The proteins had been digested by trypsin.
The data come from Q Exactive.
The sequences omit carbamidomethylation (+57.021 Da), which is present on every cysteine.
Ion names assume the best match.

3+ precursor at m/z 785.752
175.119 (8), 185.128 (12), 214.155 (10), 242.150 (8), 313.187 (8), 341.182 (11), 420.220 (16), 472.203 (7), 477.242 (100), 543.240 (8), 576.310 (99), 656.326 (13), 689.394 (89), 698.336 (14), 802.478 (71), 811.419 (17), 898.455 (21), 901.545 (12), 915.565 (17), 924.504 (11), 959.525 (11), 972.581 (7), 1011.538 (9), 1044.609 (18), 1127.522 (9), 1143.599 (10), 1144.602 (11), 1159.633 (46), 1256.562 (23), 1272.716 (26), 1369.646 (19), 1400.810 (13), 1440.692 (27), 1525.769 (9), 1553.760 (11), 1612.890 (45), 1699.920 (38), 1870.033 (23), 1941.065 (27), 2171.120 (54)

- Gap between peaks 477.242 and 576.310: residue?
  The two peaks differ by 99.068; this matches valine (V), residue mass 99.068.

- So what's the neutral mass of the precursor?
  2354.234 Da, obtained as 3 × (m/z − 1.00728).

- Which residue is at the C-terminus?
  Arginine, R.

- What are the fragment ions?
  175.119: y1
420.220: y4
477.242: y5
576.310: y6
689.394: y7
802.478: y8
915.565: y9
1044.609: y10
1159.633: y11
1272.716: y12
1400.810: y13
1612.890: y15
1699.920: y16
1870.033: y18
1941.065: y19
2171.120: y21
185.128: b2
543.240: b6
656.326: b7
1440.692: b14
1553.760: b15
1525.769: a15
242.150: int. AGI
341.182: int. PDK
698.336: int. PDKIDE

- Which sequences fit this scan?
  ALN(deam)DAGISPDKIDEILLVGGSTR
Assignment confidence: highly likely

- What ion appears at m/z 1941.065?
  m/z 1941.065: y19, the last 19 residues (AGISPDKIDEILLVGGSTR), charge 1+.

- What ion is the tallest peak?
  The ion y5 gives the peak at m/z 477.242; it corresponds to the last 5 residues (GGSTR), charge 1+.

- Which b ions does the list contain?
  b2, b6, b7, b14 and b15.